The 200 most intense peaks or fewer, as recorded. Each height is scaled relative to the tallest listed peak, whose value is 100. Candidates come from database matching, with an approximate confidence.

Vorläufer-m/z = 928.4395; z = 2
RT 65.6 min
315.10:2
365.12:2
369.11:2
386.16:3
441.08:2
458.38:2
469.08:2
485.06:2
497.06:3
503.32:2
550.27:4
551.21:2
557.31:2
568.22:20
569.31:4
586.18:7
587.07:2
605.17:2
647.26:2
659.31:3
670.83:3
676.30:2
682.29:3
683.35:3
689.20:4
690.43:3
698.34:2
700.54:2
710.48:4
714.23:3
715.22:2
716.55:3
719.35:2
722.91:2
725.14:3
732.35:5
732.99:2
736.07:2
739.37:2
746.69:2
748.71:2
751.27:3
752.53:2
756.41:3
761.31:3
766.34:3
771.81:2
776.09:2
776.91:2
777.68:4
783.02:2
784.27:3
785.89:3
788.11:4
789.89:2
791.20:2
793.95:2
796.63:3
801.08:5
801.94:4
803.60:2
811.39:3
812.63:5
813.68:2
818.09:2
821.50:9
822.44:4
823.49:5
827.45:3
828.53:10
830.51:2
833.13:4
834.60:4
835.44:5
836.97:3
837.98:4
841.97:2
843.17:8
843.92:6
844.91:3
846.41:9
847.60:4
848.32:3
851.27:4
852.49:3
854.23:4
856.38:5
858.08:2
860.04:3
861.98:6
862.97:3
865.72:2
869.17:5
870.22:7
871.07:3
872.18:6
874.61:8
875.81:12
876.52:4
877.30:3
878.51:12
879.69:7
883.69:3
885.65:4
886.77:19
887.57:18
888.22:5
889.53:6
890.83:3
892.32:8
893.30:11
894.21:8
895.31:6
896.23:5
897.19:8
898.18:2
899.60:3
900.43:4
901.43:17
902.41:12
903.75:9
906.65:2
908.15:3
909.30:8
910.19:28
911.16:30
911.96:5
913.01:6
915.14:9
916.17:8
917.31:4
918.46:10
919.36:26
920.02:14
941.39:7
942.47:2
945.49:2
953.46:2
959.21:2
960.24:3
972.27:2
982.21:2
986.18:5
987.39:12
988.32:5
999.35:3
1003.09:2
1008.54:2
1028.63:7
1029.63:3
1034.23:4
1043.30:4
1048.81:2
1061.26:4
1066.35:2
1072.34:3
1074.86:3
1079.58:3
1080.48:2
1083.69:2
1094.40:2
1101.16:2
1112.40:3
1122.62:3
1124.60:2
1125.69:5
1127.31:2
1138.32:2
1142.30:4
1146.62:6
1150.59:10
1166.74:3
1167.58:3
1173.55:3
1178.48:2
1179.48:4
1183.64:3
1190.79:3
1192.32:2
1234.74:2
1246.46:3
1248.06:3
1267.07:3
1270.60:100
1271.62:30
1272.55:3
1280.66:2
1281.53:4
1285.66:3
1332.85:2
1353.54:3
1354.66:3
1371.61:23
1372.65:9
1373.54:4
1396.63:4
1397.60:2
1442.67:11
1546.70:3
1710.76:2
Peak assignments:
1270.60: y10
1271.62: y10+i
919.36: p-H2O(2+)
1371.61: y11
568.22: b6-H2O
1442.67: y12
828.53: y6
821.50: y14(2+)
1372.65: y11+i
586.18: b6
941.39: y7
1173.55: y9
714.23: y5
1546.70: b14
386.16: a4
784.27: b8
766.34: b8-H2O
942.47: y7+i
1124.60: b11-H2O
587.07: b6+i
Best candidate: VDAQATPTMLNC(cam)LMYK
Confidence: confident
Other possibilities: n/a
Calculated monoisotopic mass: 1854.8678 Da | Backbone bonds with an ion: 10 of 15

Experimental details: Digest: trypsin. Method used for fragmentation: CID. Fragments were measured at unit resolution, so match them within 0.5 m/z.